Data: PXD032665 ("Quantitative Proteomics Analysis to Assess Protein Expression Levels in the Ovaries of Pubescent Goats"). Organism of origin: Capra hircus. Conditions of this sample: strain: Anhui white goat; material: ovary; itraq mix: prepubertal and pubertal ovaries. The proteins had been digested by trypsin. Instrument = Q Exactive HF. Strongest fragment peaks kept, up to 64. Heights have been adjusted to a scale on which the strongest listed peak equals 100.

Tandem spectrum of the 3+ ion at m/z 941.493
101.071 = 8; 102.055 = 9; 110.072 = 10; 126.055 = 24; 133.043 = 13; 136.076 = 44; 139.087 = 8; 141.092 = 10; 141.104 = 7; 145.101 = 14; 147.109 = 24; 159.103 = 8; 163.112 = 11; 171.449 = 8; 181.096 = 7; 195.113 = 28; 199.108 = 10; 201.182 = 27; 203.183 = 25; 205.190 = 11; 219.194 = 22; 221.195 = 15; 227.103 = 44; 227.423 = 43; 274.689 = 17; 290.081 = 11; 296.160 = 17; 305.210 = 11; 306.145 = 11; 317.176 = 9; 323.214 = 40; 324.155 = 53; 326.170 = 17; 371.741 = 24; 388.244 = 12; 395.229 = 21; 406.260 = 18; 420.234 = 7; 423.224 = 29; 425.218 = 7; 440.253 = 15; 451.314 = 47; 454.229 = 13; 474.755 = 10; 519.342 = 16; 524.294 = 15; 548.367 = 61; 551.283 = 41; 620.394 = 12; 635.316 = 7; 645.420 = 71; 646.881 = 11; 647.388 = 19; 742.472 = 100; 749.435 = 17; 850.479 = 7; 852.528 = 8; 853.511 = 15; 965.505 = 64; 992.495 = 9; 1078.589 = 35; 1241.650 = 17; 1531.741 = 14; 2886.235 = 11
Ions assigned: {"y1 +K[+304.2054]": 451.31, "y2 +P": 548.37, "y2++": 274.69, "y3 +P": 645.42, "y3++": 323.21, "y4 +P": 742.47, "y4++": 371.74, "y9++": 646.88, "b1 +[+304.2054]-T": 406.26, "b2 +L": 519.34, "b3 +T": 620.39, "b4 +E": 749.44, "b5 +T": 850.48, "b6 +D": 965.51, "b7 +L": 1078.59, "b8 +Y": 1241.65, "y5-NH3": 853.51, "int PP": 195.11, "int EP-CO": 199.11, "int EP": 227.10, "int C[+57.0215]E": 290.08, "int EPP-H2O": 306.15, "int EPP": 324.16, "int PEV": 326.17, "int PPEV": 423.22, "int PEVQ": 454.23, "int PPEVQ": 551.28, "Imm-Q": 101.07, "Imm-E": 102.06, "Imm-C(cam)": 133.04, "Imm-Y": 136.08, "cleaved tag": 305.21}
Best candidate: [+304.2054]-TLTETDLYC[+57.0215]EPPEVQPPPK[+304.2054]
Match probability: 0.99
Could also be: none in contention
Mods: an iTRAQ 8-plex tag on the N-terminus, carbamidomethylation on C9 and an iTRAQ 8-plex tag on K19
Share of listed intensity explained: 67%